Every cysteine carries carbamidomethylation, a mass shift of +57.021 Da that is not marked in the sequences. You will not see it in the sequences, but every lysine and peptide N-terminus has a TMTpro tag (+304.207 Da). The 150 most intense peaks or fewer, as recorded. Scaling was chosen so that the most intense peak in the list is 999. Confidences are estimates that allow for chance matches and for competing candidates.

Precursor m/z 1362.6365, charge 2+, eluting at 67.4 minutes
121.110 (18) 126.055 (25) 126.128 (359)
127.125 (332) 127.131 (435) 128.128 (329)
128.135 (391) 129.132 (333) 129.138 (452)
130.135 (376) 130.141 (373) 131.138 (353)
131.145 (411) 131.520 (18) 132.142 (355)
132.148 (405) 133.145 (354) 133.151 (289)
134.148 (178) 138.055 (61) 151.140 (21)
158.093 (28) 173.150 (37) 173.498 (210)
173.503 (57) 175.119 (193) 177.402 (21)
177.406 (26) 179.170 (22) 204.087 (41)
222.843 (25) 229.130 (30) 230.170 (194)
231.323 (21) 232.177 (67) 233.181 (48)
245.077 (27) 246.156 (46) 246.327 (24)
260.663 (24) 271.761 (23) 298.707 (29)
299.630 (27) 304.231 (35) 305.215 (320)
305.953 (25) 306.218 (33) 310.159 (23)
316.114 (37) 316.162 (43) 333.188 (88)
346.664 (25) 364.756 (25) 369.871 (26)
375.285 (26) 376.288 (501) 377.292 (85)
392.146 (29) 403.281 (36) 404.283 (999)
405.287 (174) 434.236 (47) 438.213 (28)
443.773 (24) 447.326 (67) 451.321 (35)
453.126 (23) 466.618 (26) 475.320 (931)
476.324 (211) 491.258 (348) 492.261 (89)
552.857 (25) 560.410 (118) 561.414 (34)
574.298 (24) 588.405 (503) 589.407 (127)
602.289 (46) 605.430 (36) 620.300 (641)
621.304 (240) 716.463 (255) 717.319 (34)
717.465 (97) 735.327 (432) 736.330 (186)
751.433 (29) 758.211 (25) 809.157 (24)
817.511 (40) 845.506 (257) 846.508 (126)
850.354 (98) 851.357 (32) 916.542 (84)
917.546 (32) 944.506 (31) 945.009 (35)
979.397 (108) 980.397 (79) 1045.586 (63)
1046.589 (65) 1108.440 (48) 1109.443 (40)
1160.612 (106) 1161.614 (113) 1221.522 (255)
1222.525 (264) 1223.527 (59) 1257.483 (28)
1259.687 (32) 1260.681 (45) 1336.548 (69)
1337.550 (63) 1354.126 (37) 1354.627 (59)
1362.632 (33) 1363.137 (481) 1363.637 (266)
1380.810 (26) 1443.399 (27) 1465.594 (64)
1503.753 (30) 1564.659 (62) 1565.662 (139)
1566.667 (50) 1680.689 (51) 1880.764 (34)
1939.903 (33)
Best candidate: VAIQEAEDVEDLEEDDEGTSAR - high
Theoretical neutral mass: 2723.2582 Da
Error: +0.1 ppm
Intensity explained: 84%
Bond coverage: 21 of 21
Protein: La ribonucleoprotein domain family, member 6 (Predicted) (Larp6, A6J549)
Protein positions: 20-41
Residues whose order the peaks leave open: none
Peak assignments: 175.119 is y_1 +R | 246.156 is y_2 +A | 333.188 is y_3 +S | 434.236 is y_4 +T | 491.258 is y_5 +G | 620.300 is y_6 +E | 735.327 is y_7 +D | 850.354 is y_8 +D | 979.397 is y_9 +E | 1108.440 is y_10 +E | 1221.522 is y_11 +L | 1336.548 is y_12 +D | 1465.594 is y_13 +E | 1564.659 is y_14 +V | 404.283 is b_1 +V | 475.320 is b_2 +A | 588.405 is b_3 +I | 716.463 is b_4 +Q | 845.506 is b_5 +E | 916.542 is b_6 +A | 1045.586 is b_7 +E | 1160.612 is b_8 +D | 1259.687 is b_9 +V | 1503.753 is b_11 +ED | 158.093 is y_1-NH3 | 229.130 is y_2-NH3 | 316.162 is y_3-NH3 | 602.289 is y_6-H2O | 717.319 is y_7-H2O | 376.288 is a_1 | 447.326 is a_2 | 560.410 is a_3 | 817.511 is a_5 | 1354.126 is precursor-NH3++ | 1362.632 is precursor++ | 245.077 is internal ED | 316.114 is internal AED | 305.215 is intact tag | 126.128 is reporter | 127.125 is reporter | 127.131 is reporter | 128.128 is reporter | 128.135 is reporter | 129.132 is reporter | 129.138 is reporter | 130.135 is reporter | 130.141 is reporter | 131.138 is reporter | 131.145 is reporter | 132.142 is reporter | 132.148 is reporter | 133.145 is reporter | 133.151 is reporter | 134.148 is reporter | 306.218 is intact tag 13C | 377.292 is a_1 13C | 405.287 is b_1 13C | 476.324 is b_2 13C | 492.261 is y_5 13C | 561.414 is a_3 13C | 589.407 is b_3 13C | 621.304 is y_6 13C | 717.465 is b_4 13C | 736.330 is y_7 13C | 846.508 is b_5 13C | 851.357 is y_8 13C | 917.546 is b_6 13C | 980.397 is y_9 13C | 1046.589 is b_7 13C | 1109.443 is y_10 13C | 1161.614 is b_8 13C | 1222.525 is y_11 13C | 1223.527 is y_11 13C2 | 1260.681 is b_9 13C | 1337.550 is y_12 13C | 1354.627 is precursor-NH3++ 13C

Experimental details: Species: Rattus norvegicus. Conditions of this sample: material: whole brain. The proteins had been digested by trypsin. MS instrument: Orbitrap Fusion | fragmentation: HCD.